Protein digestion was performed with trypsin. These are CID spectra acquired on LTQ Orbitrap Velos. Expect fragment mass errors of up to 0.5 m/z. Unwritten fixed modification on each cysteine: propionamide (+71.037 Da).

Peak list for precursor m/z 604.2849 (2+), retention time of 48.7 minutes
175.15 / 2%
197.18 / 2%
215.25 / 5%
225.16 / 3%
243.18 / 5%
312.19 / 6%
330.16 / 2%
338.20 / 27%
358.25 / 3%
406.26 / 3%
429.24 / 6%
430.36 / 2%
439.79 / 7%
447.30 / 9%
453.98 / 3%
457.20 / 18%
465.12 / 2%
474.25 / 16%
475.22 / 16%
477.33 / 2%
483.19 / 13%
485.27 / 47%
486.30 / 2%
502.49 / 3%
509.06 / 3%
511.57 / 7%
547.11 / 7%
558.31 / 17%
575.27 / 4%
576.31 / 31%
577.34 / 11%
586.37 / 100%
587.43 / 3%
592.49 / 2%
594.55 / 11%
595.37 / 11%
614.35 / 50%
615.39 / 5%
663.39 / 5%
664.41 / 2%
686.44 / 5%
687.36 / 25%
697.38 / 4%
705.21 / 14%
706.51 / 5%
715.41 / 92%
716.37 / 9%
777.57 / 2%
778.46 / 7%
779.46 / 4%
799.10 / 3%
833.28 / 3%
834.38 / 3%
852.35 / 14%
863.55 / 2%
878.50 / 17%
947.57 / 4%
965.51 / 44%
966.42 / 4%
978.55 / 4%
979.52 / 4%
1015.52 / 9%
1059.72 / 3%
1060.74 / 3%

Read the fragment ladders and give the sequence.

With m/z 604.2849 and charge 2+, the precursor has a neutral mass of 1206.555 Da.

Series: y; read from: C-terminus; start: water plus a proton (19.018):
y1 175.15: +156.13 = R
y2 338.20: +163.05 = Y
y3 485.27: +147.07 = F
y4 614.35: +129.08 = E
y5 715.41: +101.06 = T
y6 878.50: +163.09 = Y
y7 965.51: +87.01 = S
MH+ minus the last y ion: 242.05 = possibly E + L/I, or K/Q + N

From a start of one proton (1.007), the b ions read from the N-terminal end:
b2 243.18: +242.17 = possibly E + L/I, or K/Q + N
b3 330.16: +86.98 = S

These singly charged ions give only part of the sequence: <242.17>SYTEFYR.

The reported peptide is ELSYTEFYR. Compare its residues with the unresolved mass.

EL accounts for the 242.17 gap (calc. 242.127).
Its calculated mass is 1206.556 Da, and the precursor gives 1206.555.

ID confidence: confident, 99%
Peaks accounted for:
m/z 175.15: y1
m/z 215.25: a2
m/z 225.16: b2-H2O
m/z 243.18: b2
m/z 312.19: b3-H2O
m/z 330.16: b3
m/z 338.20: y2
m/z 358.25: y5^2+
m/z 439.79: y6^2+
m/z 474.25: y7-H2O^2+
m/z 475.22: b4-H2O
m/z 483.19: y7^2+
m/z 485.27: y3
m/z 486.30: y3 isotope
m/z 576.31: b5-H2O
m/z 577.34: b5-H2O isotope
m/z 614.35: y4
m/z 615.39: y4 isotope
m/z 697.38: y5-H2O
m/z 715.41: y5
m/z 716.37: y5 isotope
m/z 852.35: b7-H2O
m/z 878.50: y6
m/z 947.57: y7-H2O
m/z 965.51: y7
m/z 966.42: y7 isotope
m/z 1015.52: b8-H2O